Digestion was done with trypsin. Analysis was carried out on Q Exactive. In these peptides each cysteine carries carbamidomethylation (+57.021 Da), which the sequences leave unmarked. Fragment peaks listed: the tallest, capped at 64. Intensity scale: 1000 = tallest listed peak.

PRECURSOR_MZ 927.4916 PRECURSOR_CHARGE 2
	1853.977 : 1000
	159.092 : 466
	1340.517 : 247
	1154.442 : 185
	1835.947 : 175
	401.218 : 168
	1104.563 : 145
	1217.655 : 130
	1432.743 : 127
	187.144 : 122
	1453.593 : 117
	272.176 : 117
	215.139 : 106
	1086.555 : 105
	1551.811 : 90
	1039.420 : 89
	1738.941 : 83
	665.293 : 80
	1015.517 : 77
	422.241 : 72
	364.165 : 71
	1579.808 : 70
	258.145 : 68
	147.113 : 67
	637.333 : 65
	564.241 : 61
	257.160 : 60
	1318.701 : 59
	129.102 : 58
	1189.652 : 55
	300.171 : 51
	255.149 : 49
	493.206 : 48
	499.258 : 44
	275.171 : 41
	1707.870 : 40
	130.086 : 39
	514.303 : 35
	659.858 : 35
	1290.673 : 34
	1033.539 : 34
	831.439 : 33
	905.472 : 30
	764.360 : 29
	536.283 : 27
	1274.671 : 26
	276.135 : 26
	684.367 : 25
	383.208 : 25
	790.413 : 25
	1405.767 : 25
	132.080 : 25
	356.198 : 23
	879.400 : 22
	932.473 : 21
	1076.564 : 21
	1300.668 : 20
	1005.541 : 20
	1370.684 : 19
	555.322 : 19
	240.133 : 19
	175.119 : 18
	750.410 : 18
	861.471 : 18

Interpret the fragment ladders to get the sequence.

Precursor m/z 927.4916 at 2+ works out to 1852.969 Da neutral mass.

In the y series, reading runs from the C-terminus and begins at water plus a proton (19.018):
y1 147.113: +128.095 = K
y2 275.171: +128.058 = Q
y3 422.241: +147.070 = F
y4 536.283: +114.042 = N
y5 637.333: +101.050 = T
y6 750.410: +113.077 = L/I
y? 1370.684: +620.274 = unidentified residues
y? 1738.941: +368.257 = unidentified residues
Delta (MH+ - last y): 115.03 = D

With a proton (1.007) as the starting point, the b ladder from the N-terminus reads:
b? 555.322: +554.315 = unidentified residues
b? 684.367: +129.045 = E
b? 831.439: +147.072 = F
b? 932.473: +101.034 = T
b? 1033.539: +101.066 = T
b? 1104.563: +71.024 = A
b? 1217.655: +113.092 = L/I
b? 1318.701: +101.046 = T
b? 1432.743: +114.042 = N
b? 1579.808: +147.065 = F
b? 1707.870: +128.062 = Q
Subtract the last b ion from the whole peptide (MH+, less water): 128.10 = K

b 555.322 plus y 1370.684 differs from the neutral mass plus two protons by 71.02 = A

The steps fix D<gap 368.257>AEFTTALTNFQK, where a mass stands for residues that they leave open. Leu and Ile weigh the same, so both are written L.

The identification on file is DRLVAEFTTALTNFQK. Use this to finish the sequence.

368.257 = RLV (calculated 368.254)
Total: 1852.968 Da calculated, 1852.969 Da from the precursor.

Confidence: 99%
Annotation: 129.102 (y1-18); 130.086 (y1-17); 147.113 (y1); 257.160 (y2-18); 258.145 (y2-17); 275.171 (y2); 422.241 (y3); 536.283 (y4); 555.322 (b5); 637.333 (y5); 659.858 (b12^2+); 684.367 (b6); 750.410 (y6); 790.413 (b14^2+); 831.439 (b7); 861.471 (y15-17^2+); 905.472 (y8-17); 932.473 (b8); 1005.541 (y9-18); 1015.517 (b9-18); 1033.539 (b9); 1086.555 (b10-18); 1104.563 (b10); 1189.652 (a11); 1217.655 (b11); 1300.668 (b12-18); 1318.701 (b12); 1370.684 (y12); 1432.743 (b13); 1551.811 (a14); 1579.808 (b14); 1707.870 (b15); 1738.941 (y15); 1853.977 (prec)
Probably co-isolated: TLWLWDCDVTAEGCK/2 at m/z 927.41, with 215.139 (b2); 364.165 (y3); 401.218 (b3); 493.206 (y4); 514.303 (b4); 564.241 (y5); 665.293 (y6); 764.360 (y7); 1039.420 (y9); 1154.442 (y10); 1340.517 (y11)